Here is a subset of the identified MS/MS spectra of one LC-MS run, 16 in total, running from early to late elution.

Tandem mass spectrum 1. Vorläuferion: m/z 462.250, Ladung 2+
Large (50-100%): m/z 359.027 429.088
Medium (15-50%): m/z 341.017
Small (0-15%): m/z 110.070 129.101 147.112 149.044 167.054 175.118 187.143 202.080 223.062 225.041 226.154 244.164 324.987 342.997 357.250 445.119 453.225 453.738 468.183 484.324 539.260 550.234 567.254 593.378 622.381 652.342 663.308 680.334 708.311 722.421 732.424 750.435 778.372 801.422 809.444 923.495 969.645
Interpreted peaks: 110.070 H immonium, 129.101 y1-18, 147.112 y1, 202.080 b2, 226.154 y2-18, 244.164 y2, 357.250 y3, 453.738 precursor-17^2, 468.183 b4, 550.234 b5-17, 567.254 b5, 593.378 y5, 652.342 a6, 663.308 b6-17, 680.334 b6, 722.421 y6, 809.444 y7, 923.495 precursor
Likeliest peptide: NSEHVIPK
Assignment confidence: 90%
Lower-ranked matches: none close
Elemental formula: C40H66N12O13 | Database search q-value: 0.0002

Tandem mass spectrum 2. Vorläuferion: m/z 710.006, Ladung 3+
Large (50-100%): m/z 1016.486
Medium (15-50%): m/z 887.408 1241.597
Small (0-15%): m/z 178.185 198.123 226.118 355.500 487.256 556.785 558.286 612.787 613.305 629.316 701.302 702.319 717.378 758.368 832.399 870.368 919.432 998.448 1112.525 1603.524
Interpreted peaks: 198.123 b2-18, 226.118 internal PQ, 487.256 b5, 558.286 b6, 612.787 y12-17^2, 629.316 b7, 717.378 y7, 758.368 b8, 832.399 y8, 870.368 b9-17, 887.408 b9, 919.432 y9, 1016.486 y10, 1112.525 b11, 1241.597 y12
Likeliest peptide: SKEAAAAEEPQPSDEGDVVAK
Assignment confidence: 90%
Lower-ranked matches: none close
Elemental formula: C88H142N24O37 | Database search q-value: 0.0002

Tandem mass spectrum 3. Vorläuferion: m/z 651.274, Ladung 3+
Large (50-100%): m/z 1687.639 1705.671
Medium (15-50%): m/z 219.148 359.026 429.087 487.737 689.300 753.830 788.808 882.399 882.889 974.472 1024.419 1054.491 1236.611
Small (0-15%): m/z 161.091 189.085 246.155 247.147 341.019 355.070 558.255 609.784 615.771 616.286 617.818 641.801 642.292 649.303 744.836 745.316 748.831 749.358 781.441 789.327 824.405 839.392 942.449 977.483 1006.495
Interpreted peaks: 219.148 a2, 246.155 y2, 247.147 b2, 788.808 y14^2, 1024.419 y9, 1687.639 y15-18, 1705.671 y15
Likeliest peptide: FVEGTC[Carbamidomethyl]PHPGC[Carbamidomethyl]GYEDAR
Assignment confidence: 90%
Lower-ranked matches: none close
Elemental formula: C82H118N24O28S2 | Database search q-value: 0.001

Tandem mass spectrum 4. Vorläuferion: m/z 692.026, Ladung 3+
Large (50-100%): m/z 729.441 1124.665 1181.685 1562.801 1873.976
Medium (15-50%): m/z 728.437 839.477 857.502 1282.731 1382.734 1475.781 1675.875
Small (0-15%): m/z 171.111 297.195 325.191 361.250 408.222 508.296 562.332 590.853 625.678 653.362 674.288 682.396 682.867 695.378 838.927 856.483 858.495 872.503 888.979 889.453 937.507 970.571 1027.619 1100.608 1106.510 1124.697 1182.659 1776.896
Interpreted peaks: 872.503 y7, 888.979 y16^2, 937.507 y17^2, 1475.781 y13, 1562.801 y14, 1675.875 y15, 1873.976 y17
Likeliest peptide: EAPTLSSSNSDLEVQQLKK
Assignment confidence: 90%
Lower-ranked matches: none close
Elemental formula: C87H148N24O34 | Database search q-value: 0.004

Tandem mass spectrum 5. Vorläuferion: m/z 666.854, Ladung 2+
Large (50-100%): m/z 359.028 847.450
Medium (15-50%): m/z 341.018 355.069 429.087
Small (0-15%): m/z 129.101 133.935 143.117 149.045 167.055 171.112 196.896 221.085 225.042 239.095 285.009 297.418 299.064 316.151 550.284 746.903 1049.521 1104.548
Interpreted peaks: 129.101 y1-18, 143.117 a2, 171.112 b2, 316.151 internal LSD, 550.284 y5, 847.450 y8, 1049.521 y10
Likeliest peptide: GLLSDPSISTQSK
Assignment confidence: 90%
Lower-ranked matches: none close
Elemental formula: C56H97N15O22 | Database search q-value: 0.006

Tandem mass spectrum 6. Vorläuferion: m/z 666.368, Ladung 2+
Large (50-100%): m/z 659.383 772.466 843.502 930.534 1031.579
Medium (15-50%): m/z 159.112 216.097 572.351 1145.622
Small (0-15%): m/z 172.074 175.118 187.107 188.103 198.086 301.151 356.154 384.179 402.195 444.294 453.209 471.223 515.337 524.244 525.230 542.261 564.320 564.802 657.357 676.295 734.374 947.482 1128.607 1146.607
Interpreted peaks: 159.112 a2, 175.118 y1, 187.107 b2, 188.103 internal NT-28, 198.086 internal NT-18, 216.097 internal NT, 301.151 b3, 402.195 b4, 444.294 y4, 471.223 b5-18, 542.261 b6-18, 564.802 y12-17^2, 572.351 y6, 657.357 precursor-18^2, 659.383 y7, 772.466 y8, 843.502 y9, 930.534 y10, 1031.579 y11, 1128.607 y12-17, 1145.622 y12
Likeliest peptide: SVNTSALSGAGVIR
Assignment confidence: 99%
Lower-ranked matches: none close
Elemental formula: C55H98N18O20 | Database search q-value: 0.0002

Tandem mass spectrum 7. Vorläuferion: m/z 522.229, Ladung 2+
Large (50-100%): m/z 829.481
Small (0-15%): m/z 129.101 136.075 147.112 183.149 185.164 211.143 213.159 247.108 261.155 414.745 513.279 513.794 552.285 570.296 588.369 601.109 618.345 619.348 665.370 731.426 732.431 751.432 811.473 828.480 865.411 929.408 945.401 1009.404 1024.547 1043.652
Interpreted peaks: 129.101 y1-18, 147.112 y1, 552.285 y4-18, 570.296 y4, 865.411 y7-64, 929.408 y7
Likeliest peptide: NPM[Oxidation]DFFEK
Assignment confidence: 90%
Lower-ranked matches: none close
Elemental formula: C47H66N10O15S | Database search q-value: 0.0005

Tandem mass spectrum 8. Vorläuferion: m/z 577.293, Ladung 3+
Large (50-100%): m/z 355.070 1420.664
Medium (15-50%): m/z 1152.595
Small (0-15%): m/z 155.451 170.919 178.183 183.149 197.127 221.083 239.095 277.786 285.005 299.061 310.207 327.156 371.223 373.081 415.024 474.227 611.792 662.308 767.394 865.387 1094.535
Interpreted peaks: 197.127 b2, 310.207 b3, 474.227 y12^3, 611.792 y10^2, 662.308 y11^2, 1420.664 y12
Likeliest peptide: VPIPTQSQFHFSGER
Assignment confidence: 90%
Lower-ranked matches: none close
Elemental formula: C78H116N22O23 | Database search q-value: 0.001

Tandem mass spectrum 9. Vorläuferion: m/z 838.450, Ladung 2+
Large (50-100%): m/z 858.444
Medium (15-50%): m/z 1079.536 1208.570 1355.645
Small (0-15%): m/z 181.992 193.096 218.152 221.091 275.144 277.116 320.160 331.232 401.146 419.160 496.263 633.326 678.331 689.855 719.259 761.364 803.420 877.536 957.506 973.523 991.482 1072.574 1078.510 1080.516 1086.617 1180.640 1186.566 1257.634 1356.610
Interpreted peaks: 496.263 y4, 633.326 y5, 689.855 y12^2, 803.420 y7, 973.523 y9, 1086.617 y10, 1180.640 b11
Likeliest peptide: SPIYELGLGLHPHSR
Assignment confidence: 90%
Lower-ranked matches: none close
Elemental formula: C76H118N22O21 | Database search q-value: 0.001

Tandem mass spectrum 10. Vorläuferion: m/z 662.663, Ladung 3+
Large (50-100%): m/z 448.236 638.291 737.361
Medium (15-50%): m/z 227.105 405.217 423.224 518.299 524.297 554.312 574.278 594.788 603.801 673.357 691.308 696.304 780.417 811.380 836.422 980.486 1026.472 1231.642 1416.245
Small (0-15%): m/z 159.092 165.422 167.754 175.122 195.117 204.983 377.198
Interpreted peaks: 227.105 b2, 423.224 b4-18, 554.312 b5, 594.788 y11-18^2, 603.801 y11^2, 638.291 y5, 673.357 y6-64, 737.361 y6, 780.417 b7, 836.422 y7, 980.486 y9, 1231.642 b12-18
Likeliest peptide: EPLTLPEPEGSVVTM[Oxidation]NEK
Assignment confidence: 90%
Lower-ranked matches: none close
Elemental formula: C85H140N20O32S | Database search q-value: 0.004

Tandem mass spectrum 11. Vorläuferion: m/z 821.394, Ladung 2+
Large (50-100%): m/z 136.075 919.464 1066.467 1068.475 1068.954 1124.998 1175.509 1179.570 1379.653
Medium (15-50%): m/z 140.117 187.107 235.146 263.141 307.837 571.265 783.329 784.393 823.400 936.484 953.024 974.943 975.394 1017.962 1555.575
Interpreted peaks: 187.107 b2, 919.464 y8, 1066.467 y9, 1179.570 y10
Likeliest peptide: SVFEIM[Oxidation]SSNLDEVR
Assignment confidence: 90%
Lower-ranked matches: none close
Elemental formula: C69H112N18O26S | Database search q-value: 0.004

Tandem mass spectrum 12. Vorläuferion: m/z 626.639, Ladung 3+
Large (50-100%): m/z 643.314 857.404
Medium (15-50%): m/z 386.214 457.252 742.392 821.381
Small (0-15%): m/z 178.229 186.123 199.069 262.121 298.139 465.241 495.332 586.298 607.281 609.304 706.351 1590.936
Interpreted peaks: 199.069 b2-18, 262.121 internal FN, 298.139 b3-18, 386.214 y4, 457.252 y5, 586.298 y6, 609.304 y12^2, 643.314 y7, 706.351 internal PTFFNV, 742.392 y8, 857.404 y9
Likeliest peptide: ESVPTFFNVDVGEAGPGR
Assignment confidence: 90%
Lower-ranked matches: none close
Elemental formula: C83H124N22O28 | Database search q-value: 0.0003

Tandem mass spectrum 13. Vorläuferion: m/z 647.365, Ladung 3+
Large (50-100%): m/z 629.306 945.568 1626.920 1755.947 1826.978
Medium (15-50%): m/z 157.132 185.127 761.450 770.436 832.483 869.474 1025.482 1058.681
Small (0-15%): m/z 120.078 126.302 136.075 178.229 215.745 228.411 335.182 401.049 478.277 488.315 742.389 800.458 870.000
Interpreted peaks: 157.132 a2, 185.127 b2, 488.315 y4, 761.450 y7, 770.436 y15^2, 832.483 y8, 869.474 y17-18^2, 945.568 y9, 1626.920 y16, 1755.947 y17, 1826.978 y18
Likeliest peptide: LAESGLSSHILASSVSLLR
Assignment confidence: 90%
Lower-ranked matches: none close
Elemental formula: C84H146N24O28 | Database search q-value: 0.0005

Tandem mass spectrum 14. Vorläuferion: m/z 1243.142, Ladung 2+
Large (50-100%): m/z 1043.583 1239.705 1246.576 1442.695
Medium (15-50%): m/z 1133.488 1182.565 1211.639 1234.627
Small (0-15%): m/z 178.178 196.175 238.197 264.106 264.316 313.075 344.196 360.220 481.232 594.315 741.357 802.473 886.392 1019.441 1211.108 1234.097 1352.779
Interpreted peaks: 344.196 internal PFV, 360.220 y3, 481.232 b4, 594.315 b5, 741.357 b6, 802.473 y7, 886.392 b7-18, 1019.441 b8, 1043.583 y10, 1133.488 b9, 1182.565 b10-64, 1234.627 precursor-17^2, 1239.705 y12, 1246.576 b10, 1352.779 y13, 1442.695 b12
Likeliest peptide: HTIELM[Oxidation]YDNIPVPGSPFVVNVK
Assignment confidence: 90%
Lower-ranked matches: none close
Elemental formula: C114H177N27O33S | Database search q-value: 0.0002

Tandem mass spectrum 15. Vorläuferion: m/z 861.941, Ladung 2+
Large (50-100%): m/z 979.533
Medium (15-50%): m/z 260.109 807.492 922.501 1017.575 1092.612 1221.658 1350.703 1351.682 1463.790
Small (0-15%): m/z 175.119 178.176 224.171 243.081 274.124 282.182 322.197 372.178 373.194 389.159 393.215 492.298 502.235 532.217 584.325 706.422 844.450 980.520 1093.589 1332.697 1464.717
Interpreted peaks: 175.119 y1, 260.109 b2, 274.124 internal C[Carbamidomethyl]I, 372.178 internal IEE, 373.194 b3, 492.298 y4, 502.235 b4, 706.422 y6, 922.501 y8, 979.533 y9, 1092.612 y10, 1221.658 y11, 1332.697 y12-18, 1350.703 y12, 1463.790 y13
Likeliest peptide: VC[Carbamidomethyl]IEELGDTTIVAFR
Assignment confidence: 99%
Lower-ranked matches: none close
Elemental formula: C75H123N19O25S | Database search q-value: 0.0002

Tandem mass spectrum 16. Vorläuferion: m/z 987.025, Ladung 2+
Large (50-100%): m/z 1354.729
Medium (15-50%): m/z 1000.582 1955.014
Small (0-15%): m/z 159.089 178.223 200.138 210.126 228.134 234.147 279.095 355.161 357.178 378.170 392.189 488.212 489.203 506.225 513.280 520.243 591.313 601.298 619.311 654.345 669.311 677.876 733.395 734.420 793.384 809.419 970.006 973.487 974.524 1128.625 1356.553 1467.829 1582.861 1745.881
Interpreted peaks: 200.138 a2, 210.126 b2-18, 228.134 b2, 234.147 y2, 355.161 internal PEQ, 488.212 b4-18, 489.203 b4-17, 506.225 b4, 591.313 a5, 601.298 b5-18, 619.311 b5, 677.876 y12^2, 734.420 y13^2, 1000.582 y9, 1128.625 y10, 1354.729 y12, 1467.829 y13, 1582.861 y14, 1745.881 y15
Likeliest peptide: QVYDLPEQPGLC[Carbamidomethyl]LLLSK
Assignment confidence: 90%
Lower-ranked matches: none close
Elemental formula: C89H145N21O27S | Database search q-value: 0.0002

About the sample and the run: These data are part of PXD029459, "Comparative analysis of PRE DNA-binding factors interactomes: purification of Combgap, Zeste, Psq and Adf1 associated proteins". Origin (species): Drosophila melanogaster. Recorded for this sample: strain: S2 cells; material: nuclear extract; extract: immunoprecipitation eluate. The protein sample was treated with trypsin for digestion. Spectra from Orbitrap Fusion Lumos.